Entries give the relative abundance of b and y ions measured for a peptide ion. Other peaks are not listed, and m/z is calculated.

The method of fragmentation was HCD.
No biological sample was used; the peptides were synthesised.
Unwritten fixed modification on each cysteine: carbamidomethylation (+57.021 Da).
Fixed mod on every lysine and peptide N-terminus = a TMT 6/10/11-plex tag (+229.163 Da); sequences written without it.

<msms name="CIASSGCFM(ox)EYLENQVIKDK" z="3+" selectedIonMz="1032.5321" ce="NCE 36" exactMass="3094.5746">
<x>376.28 390.20 424.78 481.33 491.30 503.28 530.86 574.32 594.89 651.91 661.35 716.43 748.39 772.97 805.41 848.56 854.51 919.03 961.64 965.44 992.54 1112.51 1188.77 1302.81 1388.58 1431.86 1544.94</x>
<RelativeIntensity>100 30 9 11 17 24 6 30 9 15 20 9 14 15 18 35 9 5 30 30 8 23 8 17 6 17 9</RelativeIntensity>
<label>"y1" "b1" "y3++" "y4++" "y2" "b2" "y5++" "b3" "y6++" "y7++" "b4" "y8++" "b5" "y9++" "b6" "y3" "y10++" "y11++" "y4" "b7" "y12++" "b8" "y6" "y7" "b10" "y8" "y9"</label>
</msms>

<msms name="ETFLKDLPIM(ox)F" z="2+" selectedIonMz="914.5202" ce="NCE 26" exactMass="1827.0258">
<x>313.12 359.21 460.26 523.26 539.34 596.85 607.33 636.34 653.39 701.92 720.41 758.46 831.98 1077.67 1108.63 1192.70 1221.71 1305.78 1469.83 1515.92</x>
<RelativeIntensity>11 7 5 39 9 82 6 24 71 19 9 100 58 8 6 56 4 69 9 8</RelativeIntensity>
<label>"y2" "b1" "b2" "y4" "b5++" "b6++" "b3" "y5" "b7++" "b8++" "b4" "b9++" "b10++" "b5" "y7" "b6" "y8" "b7" "y10" "b9"</label>
</msms>

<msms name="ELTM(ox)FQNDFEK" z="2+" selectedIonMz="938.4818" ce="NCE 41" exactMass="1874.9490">
<x>359.21 376.28 472.30 505.32 573.34 652.39 720.38 767.41 881.46 1009.52 1156.58</x>
<RelativeIntensity>100 44 41 17 40 36 3 9 8 4 4</RelativeIntensity>
<label>"b1" "y1" "b2" "y2" "b3" "y3" "b4" "y4" "y5" "y6" "y7"</label>
</msms>

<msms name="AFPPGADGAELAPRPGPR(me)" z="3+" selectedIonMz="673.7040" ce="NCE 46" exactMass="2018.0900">
<x>172.11 189.13 286.19 301.21 343.21 347.21 382.73 439.27 440.26 448.28 503.79 545.33 567.82 625.34 660.85 689.37 693.42 699.40 737.89 764.45 770.44 786.42 877.54 885.47 942.49 1013.53 1134.64 1142.57</x>
<RelativeIntensity>14 25 4 100 2 6 3 15 32 82 1 6 30 3 3 4 3 15 10 3 3 3 2 2 3 2 2 2</RelativeIntensity>
<label>"y3++" "y1" "y2" "b1" "y3" "y6++" "y7++" "y8++" "y4" "b2" "y9++" "b3" "y11++" "y12++" "y13++" "y14++" "y6" "b5" "y15++" "y7" "b6" "y16++" "y8" "b7" "b8" "b9" "y11" "b10"</label>
</msms>

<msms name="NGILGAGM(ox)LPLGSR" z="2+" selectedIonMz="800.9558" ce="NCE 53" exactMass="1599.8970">
<x>175.12 262.15 319.17 344.21 401.23 432.26 514.32 529.31 627.40 642.39 684.42 755.46 812.48</x>
<RelativeIntensity>45 7 10 66 100 3 57 19 18 7 29 12 18</RelativeIntensity>
<label>"y1" "y2" "y3" "b1" "b2" "y4" "b3" "y5" "b4" "y6" "b5" "b6" "b7"</label>
</msms>